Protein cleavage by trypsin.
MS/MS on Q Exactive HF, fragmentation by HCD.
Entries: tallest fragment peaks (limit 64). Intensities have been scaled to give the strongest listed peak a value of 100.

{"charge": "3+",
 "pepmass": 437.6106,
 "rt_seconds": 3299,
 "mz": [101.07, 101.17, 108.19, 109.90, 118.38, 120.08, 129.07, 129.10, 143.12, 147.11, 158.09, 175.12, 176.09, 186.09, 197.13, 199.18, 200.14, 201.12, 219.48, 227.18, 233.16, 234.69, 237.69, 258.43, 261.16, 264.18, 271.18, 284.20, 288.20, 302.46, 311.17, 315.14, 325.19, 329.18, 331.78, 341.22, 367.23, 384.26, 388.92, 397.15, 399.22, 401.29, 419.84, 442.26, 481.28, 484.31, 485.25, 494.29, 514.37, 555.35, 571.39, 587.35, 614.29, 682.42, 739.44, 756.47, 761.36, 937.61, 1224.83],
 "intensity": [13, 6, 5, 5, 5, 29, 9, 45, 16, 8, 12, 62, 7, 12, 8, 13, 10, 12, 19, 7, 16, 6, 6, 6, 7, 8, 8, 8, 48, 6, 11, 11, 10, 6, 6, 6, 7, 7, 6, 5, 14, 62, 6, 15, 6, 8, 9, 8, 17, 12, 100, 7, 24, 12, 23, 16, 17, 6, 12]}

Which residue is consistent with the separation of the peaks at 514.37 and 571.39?
Gap: 57.02 | Match: glycine (G) | Residue mass: 57.02

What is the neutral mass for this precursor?
Evaluating 3 × (m/z − 1.00728) gives 1309.810 Da.

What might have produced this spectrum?
AKELLGQGLLLR - 0.98

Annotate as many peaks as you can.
{"101.07": "immonium Q", "158.09": "y1-NH3", "175.12": "y1", "186.09": "internal GQ", "199.18": "internal LL-CO", "200.14": "b2", "227.18": "internal LL", "271.18": "y2-NH3", "284.20": "internal LLG", "288.20": "y2", "311.17": "b3-H2O", "329.18": "b3", "384.26": "y3-NH3", "401.29": "y3", "442.26": "b4", "484.31": "internal KELL", "514.37": "y4", "555.35": "b5", "571.39": "y5", "682.42": "y6-NH3", "739.44": "y7-NH3", "756.47": "y7"}

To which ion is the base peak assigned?
The ion y5 gives the peak at m/z 571.39; it corresponds to the last 5 residues (GLLLR), charge 1+.

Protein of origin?
Eukaryotic translation initiation factor 3 subunit C-like protein (EIF3CL, B5ME19), residues 643 to 654; the same sequence is also encoded elsewhere (other genes: 1).

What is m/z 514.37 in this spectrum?
The signal at m/z 514.37 corresponds to y4, namely the last 4 residues (LLLR), charge 1+.

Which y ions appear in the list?
y1, y2, y3, y4, y5 and y7.